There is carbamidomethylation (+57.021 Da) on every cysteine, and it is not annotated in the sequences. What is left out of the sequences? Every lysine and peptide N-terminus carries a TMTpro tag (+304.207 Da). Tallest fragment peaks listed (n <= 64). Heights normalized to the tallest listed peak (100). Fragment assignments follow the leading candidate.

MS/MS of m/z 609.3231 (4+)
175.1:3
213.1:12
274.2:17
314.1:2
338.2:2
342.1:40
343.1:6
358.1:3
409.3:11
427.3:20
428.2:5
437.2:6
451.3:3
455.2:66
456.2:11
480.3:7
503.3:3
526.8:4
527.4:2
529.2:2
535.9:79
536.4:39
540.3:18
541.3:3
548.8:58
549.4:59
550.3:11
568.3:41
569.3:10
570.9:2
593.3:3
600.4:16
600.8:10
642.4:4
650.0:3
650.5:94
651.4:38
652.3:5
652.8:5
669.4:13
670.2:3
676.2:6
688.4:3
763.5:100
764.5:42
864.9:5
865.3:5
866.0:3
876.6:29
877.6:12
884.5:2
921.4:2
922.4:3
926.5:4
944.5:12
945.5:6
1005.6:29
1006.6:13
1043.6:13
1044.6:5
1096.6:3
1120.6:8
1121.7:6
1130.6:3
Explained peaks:
y1: 175.1
y2: 338.2
y3: 409.3
y4: 480.3
y5: 593.3
y6-18: 688.4
b14^2+: 864.9
b15^2+: 921.4
y8: 922.4
b19^2+: 1130.6
Top hit: NPDVFDHLAAAGSELLAAYR (prob. 90%)
Modifications: only the fixed ones | Monoisotopic mass: 2433.2613 Da | Precursor mass error: +0.8 ppm | Intensity explained: 4% | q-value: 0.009 | Protein match: DUF5304 domain-containing protein (KY5_2112c, A0A291Q5Q9) | Measured neutral mass: 2433.263 Da | Residues the ladder does not order: N1-G12, S13-E14

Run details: Taxonomy: Streptomyces formicae. Sample details: material: whole-cell biomass; medium: SFM agar; time: 5 days growth. The sample was digested using trypsin. The fragmentation method was CID, and the measurements were made on Orbitrap Eclipse. MS2 resolution: low (0.5 m/z tolerance).